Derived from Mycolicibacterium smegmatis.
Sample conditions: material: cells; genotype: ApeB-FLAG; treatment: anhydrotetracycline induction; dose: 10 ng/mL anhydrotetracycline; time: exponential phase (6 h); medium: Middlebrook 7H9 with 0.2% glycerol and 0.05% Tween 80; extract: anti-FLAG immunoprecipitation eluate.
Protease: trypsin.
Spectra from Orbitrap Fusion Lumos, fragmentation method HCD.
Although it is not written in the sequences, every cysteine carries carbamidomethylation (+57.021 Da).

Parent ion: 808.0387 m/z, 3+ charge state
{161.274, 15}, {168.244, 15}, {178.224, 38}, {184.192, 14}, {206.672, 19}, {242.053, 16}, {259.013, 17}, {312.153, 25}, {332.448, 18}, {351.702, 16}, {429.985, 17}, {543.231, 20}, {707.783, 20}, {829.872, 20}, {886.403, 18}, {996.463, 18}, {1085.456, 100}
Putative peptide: IEM[Oxidation]NFLPDVYVPCEVCHGAR
P(correct): 60%
Runners-up: something else (prob. 40%)
Measured neutral mass: 2421.094 Da
Fragment annotation: {"1085.456": "y9", "312.153": "internal PDV", "543.231": "y9^2", "829.872": "y14^2", "886.403": "y15^2"}